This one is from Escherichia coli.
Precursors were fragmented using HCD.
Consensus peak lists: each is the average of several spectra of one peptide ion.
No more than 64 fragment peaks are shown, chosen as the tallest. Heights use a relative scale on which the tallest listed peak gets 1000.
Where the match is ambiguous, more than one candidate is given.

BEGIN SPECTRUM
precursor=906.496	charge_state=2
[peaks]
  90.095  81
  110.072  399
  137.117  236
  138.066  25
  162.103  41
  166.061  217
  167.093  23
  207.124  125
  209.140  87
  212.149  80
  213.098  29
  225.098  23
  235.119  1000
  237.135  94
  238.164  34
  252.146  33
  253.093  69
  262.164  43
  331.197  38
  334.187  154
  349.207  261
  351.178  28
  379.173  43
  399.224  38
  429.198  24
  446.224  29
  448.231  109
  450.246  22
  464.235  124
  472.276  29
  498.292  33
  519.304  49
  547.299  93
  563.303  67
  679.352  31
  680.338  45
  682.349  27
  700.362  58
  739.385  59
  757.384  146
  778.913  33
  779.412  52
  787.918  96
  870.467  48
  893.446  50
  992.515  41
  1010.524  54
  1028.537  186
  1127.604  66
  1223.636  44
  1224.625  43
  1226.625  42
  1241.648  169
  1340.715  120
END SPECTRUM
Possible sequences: {"TK[Label:13C(6)15N(2)]PHVNVGTIGHVDHGK[Label:13C(6)15N(2)]": 0.99}
Modified residues: a heavy SILAC label on K2 and a heavy SILAC label on K17
Cleavages seen: 13 of 16
Fragment ions: 110.072 = imm H, 137.117 = y(1)-H2O, 207.124 = int PH-CO, 209.140 = int HV-CO, 212.149 = y(2), 225.098 = int DH-CO, 235.119 = int PH, 237.135 = int HV, 238.164 = b(2), 253.093 = int DH, 331.197 = y(3)-H2O, 334.187 = int PHV, 349.207 = y(3), 351.178 = int HVN, 446.224 = y(4)-H2O, 448.231 = int PHVN, 450.246 = int HVNV, 464.235 = y(4), 472.276 = b(4), 519.304 = b(10)-H2O++, 547.299 = int PHVNV, 563.303 = y(5), 682.349 = y(6)-H2O, 700.362 = y(6), 739.385 = y(14)++, 757.384 = y(7), 778.913 = y(15)-H2O++, 779.412 = y(15)-H2O++ 13C, 787.918 = y(15)++, 870.467 = y(8), 1010.524 = y(10)-H2O, 1028.537 = y(10), 1127.604 = y(11), 1223.636 = y(12)-H2O, 1224.625 = y(12)-NH3, 1241.648 = y(12), 1340.715 = y(13)